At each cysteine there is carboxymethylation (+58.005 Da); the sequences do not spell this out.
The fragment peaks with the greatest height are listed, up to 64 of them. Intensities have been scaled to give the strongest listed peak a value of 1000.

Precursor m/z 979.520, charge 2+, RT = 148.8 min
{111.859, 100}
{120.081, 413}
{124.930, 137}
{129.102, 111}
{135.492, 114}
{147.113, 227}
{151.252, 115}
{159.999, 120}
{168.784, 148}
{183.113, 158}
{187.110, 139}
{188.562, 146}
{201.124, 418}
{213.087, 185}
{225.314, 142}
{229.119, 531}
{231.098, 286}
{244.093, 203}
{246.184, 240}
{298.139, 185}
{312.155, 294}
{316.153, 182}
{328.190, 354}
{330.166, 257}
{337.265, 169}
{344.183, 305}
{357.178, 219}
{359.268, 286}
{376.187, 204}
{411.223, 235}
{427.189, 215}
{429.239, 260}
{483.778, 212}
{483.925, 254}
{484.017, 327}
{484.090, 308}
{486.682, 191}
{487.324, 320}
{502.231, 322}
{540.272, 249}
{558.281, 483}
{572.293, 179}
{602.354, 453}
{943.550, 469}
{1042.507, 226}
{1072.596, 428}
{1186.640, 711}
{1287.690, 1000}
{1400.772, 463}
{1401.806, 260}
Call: LDVTELTNEDLLDQLVK [99%]
Mods: none | Molecular formula: C85H144N20O32 | Bonds covered: 13 of 16 | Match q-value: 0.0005 | Protein's organism: Homo sapiens | Measured neutral mass: 1957.025 Da | Residues whose order the peaks leave open: L1-D2, D10-L12
Fragment annotation:
y1-H2O: 129.10
y1: 147.11
a2: 201.12
TE-H2O internal: 213.09
b2: 229.12
TE internal: 231.10
NE internal: 244.09
y2: 246.18
DVT-H2O internal: 298.14
VTE-H2O internal: 312.16
DVT internal: 316.15
b3: 328.19
VTE internal: 330.17
TEL internal: 344.18
LDQ internal: 357.18
y3: 359.27
b4-H2O: 411.22
b4: 429.24
y4: 487.32
b5-H2O: 540.27
b5: 558.28
y5: 602.35
y8: 943.55
y9: 1072.60
y10: 1186.64
y11: 1287.69
y12: 1400.77

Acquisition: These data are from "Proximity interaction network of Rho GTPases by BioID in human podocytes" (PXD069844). The biological material was derived from Homo sapiens. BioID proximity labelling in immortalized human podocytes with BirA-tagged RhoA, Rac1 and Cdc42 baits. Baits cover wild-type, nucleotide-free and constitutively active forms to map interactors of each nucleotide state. Doxycycline-induced BirA-Rho GTPase, 50 uM biotin 16 h, RIPA lysis, streptavidin pulldown, gel stacking band, trypsin digestion, nanoLC 3 h gradient, Orbitrap Fusion HCD, Mascot search. Sample details: material: immortalized podocytes, streptavidin pulldown; treatment: BioID bait Rac1; genotype: nucleotide-free mutant. Cleaved with trypsin. Spectra from Orbitrap Fusion.